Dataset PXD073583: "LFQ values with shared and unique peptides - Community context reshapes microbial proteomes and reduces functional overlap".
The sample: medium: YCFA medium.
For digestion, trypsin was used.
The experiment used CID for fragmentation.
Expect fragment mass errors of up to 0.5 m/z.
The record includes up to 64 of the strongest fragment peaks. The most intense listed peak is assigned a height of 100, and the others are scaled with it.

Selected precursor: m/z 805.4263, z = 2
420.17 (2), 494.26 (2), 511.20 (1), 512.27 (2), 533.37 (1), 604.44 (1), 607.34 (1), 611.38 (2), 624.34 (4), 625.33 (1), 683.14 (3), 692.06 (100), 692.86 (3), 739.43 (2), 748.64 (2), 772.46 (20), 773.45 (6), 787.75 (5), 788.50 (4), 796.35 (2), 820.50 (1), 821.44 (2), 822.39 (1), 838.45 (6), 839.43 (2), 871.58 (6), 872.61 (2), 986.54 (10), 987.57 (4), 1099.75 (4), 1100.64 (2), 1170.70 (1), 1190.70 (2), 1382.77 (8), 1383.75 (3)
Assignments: 533.37 y5; 604.44 y6; 772.46 y8; 871.58 y9; 986.54 y10; 1099.75 y11; 1382.77 y14; 692.06 y14²⁺; 748.64 y15²⁺; 624.34 b6; 739.43 b7; 838.45 b8; 1190.70 b12; 494.26 b5-NH3; 607.34 b6-NH3; 820.50 b8-H2O; 821.44 b8-NH3; 625.33 b6 iso1; 773.45 y8 iso1; 822.39 b8-NH3 iso1; 839.43 b8 iso1; 872.61 y9 iso1; 987.57 y10 iso1; 1100.64 y11 iso1; 1383.75 y14 iso1
Proposed sequence: NLPDALDVPAALGSEK, probability 0.99
Mods: none | Formula: C70H116N18O25 | Mass error: +1.3 ppm | Share of listed intensity explained: 88%